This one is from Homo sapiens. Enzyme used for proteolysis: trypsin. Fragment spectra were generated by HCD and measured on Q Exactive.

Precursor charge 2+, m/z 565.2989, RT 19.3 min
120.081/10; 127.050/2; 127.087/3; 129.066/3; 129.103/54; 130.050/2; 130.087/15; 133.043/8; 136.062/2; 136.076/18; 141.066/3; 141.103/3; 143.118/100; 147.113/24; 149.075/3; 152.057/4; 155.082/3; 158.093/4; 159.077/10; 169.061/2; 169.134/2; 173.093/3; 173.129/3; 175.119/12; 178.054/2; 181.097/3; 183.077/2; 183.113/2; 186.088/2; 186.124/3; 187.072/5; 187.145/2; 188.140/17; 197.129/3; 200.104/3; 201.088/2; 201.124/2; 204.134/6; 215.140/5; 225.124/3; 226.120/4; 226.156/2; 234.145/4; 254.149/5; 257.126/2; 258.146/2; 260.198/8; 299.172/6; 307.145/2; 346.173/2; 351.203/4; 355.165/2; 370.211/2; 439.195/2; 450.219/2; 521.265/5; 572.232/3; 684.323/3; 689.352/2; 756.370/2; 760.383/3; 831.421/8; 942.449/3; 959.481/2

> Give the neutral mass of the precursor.
Evaluating 2 × (m/z − 1.00728) gives 1128.583 Da.

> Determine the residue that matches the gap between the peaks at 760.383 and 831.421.
gap=71.038; residue=alanine (A); residue mass=71.037

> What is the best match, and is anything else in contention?
[Carbamidomethyl]-LQAANAEDIK (90%)

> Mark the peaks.
129.10 = y(1)-18; 130.09 = y(1)-17; 143.12 = a(1); 147.11 = y(1); 158.09 = internal AN-28; 173.09 = internal AE-28; 183.08 = internal AE-18; 186.09 = internal AN; 200.10 = internal QA; 201.09 = internal AE; 257.13 = internal AAN; 260.20 = y(2); 299.17 = b(2); 370.21 = b(3); 689.35 = y(6); 760.38 = y(7); 831.42 = y(8); 942.45 = y(9)-17; 959.48 = y(9)

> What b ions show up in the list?
b2 and b3.